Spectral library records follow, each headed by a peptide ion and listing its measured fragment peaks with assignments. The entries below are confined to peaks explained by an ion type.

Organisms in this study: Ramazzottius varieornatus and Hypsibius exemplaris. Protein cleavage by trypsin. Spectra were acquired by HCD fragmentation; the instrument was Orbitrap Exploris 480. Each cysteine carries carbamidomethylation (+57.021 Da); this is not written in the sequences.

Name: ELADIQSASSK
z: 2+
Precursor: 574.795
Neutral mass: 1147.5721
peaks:
215.139 = 100% "a2"
906.453 = 87% "y9"
835.415 = 55% "y8"
607.305 = 55% "y6"
479.246 = 40% "y5"
720.389 = 32% "y7"
216.098 = 32% "int QS"
411.187 = 31% "b4-H2O"
243.134 = 27% "b2"
590.279 = 23% "y6-NH3"
321.177 = 20% "y3"
225.124 = 16% "b2-H2O"
187.072 = 13% "int AD"
392.213 = 12% "y4"
296.161 = 12% "b3-H2O"
589.297 = 11% "y6-H2O"
234.146 = 8% "y2"
147.112 = 8% "y1"
129.102 = 7% "y1-H2O"
429.198 = 6% "b4"
300.155 = 6% "int LAD"
Assignment confidence: 0.99